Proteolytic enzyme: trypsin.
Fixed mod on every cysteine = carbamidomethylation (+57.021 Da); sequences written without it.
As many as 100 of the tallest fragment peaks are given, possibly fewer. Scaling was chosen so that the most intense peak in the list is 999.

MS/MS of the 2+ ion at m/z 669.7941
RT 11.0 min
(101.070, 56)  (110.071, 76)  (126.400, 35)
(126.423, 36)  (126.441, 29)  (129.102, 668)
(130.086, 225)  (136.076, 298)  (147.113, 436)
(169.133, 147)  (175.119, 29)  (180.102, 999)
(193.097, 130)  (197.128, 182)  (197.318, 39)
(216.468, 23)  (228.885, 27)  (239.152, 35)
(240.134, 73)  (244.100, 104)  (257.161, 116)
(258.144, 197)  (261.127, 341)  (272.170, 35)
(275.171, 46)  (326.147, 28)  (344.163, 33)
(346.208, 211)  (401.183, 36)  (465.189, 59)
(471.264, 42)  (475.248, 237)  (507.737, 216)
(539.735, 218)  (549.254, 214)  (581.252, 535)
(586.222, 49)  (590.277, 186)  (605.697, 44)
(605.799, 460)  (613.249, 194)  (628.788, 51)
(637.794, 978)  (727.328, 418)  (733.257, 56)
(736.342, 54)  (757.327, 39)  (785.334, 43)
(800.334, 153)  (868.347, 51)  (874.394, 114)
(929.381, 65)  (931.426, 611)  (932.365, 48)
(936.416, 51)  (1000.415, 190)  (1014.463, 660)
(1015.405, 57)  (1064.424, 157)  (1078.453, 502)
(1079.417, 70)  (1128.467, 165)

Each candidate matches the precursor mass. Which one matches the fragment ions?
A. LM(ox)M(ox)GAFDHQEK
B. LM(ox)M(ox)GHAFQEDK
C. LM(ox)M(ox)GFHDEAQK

Answer: C

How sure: 99%
Peak identities:
mz,ion
637.79,parent-CH4SO++
129.10,y1-H2O
1014.46,y9-CH4SO
931.43,y8
581.25,y10-CH4SO++
1078.45,y9
147.11,y1
727.33,y6
261.13,b2
475.25,y4
130.09,y1-NH3
539.74,y9++
507.74,y9-CH4SO++
346.21,y3
258.14,y2-NH3
613.25,y10++
1000.42,b9-CH4SO
590.28,y5
197.13,b2-CH4SO
1064.42,b9
800.33,b7-CH4SO
257.16,y2-H2O
874.39,y7
110.07,H immonium
929.38,b8-CH4SO
465.19,b4
101.07,Q immonium
275.17,y2
401.18,b4-CH4SO
344.16,b3-CH4SO